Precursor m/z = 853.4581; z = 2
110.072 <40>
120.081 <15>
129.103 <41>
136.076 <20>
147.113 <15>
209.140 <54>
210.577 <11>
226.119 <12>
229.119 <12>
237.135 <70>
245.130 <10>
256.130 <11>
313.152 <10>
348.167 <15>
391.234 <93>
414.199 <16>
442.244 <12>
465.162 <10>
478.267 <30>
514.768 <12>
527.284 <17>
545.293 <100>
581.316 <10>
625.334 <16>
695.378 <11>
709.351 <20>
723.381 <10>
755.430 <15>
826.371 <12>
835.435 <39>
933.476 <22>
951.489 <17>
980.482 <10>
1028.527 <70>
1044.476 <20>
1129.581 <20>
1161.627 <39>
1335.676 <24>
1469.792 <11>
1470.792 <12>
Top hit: HVETLEKNPLPSAGTL - moderate
Assigned peaks:
y6	545.293
y8	755.430
y14	1469.792
b2	237.135
b6	709.351
b8	951.489
b10	1161.627
b10²⁺	581.316
y6-H2O	527.284
b3-H2O	348.167
b8-H2O	933.476
a2	209.140
int(VE)	229.119
int(PSA)	256.130
int(PSAG)	313.152
int(PSAGT)	414.199
H immonium	110.072
y14 iso1	1470.792

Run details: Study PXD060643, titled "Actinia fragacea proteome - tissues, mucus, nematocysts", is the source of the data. Taxon: Actinia fragacea. Sample conditions: extract: SDT buffer protein extract, trypsin digest. The sample was digested using trypsin. Recorded with HCD fragmentation (instrument: Q Exactive HF).